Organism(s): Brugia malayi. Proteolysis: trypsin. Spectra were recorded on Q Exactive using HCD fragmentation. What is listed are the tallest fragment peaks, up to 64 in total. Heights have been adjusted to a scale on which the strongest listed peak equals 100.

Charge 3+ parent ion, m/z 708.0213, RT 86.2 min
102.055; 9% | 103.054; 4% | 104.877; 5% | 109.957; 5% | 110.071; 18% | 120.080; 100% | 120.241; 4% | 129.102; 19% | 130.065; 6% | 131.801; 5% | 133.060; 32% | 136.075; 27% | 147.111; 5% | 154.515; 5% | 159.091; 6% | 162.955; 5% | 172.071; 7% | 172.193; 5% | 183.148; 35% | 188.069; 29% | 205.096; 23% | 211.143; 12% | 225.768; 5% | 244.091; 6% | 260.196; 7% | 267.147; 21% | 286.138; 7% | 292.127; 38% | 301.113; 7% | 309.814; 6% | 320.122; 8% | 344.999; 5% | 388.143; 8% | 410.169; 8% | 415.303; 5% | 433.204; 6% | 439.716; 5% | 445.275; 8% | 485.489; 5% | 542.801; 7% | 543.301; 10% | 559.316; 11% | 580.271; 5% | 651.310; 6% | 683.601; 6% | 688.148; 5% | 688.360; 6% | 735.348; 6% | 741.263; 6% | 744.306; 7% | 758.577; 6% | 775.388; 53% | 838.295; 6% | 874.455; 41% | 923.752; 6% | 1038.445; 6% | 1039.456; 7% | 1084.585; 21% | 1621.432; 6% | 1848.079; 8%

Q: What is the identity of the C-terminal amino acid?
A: That is lysine (K).

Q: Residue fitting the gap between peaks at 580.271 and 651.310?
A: That is a gap of 71.039, so it matches alanine (A) (residue mass 71.037).

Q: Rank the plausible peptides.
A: FFDGLASGNEPIVSENGQLK, probability 99%

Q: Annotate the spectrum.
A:
ion	m/z
Imm-E	102.055
Imm-F	120.080
y1-H2O	129.102
y1	147.111
GN internal	172.071
PI-CO internal	183.148
PI internal	211.143
NE internal	244.091
y2	260.196
a2	267.147
DGL internal	286.138
GNE internal	301.113
FDG internal	320.122
SGNE internal	388.143
b3	410.169
FDGL internal	433.204
y4	445.275
y10(2+)	542.801
y5	559.316
b5	580.271
b6	651.310
y6	688.360
y7	775.388
y8	874.455
b10	1038.445
b10 13C	1039.456
y10	1084.585

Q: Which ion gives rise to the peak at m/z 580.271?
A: The peak at m/z 580.271 is the ion b5, which here means the first 5 residues (FFDGL), charge 1+.

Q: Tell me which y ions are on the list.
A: y1, y2, y4, y5, y6, y7, y8 and y10.

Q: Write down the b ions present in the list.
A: b3, b5, b6 and b10.

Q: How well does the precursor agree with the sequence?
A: theoretical_mz=708.0199; error=+2.0 ppm.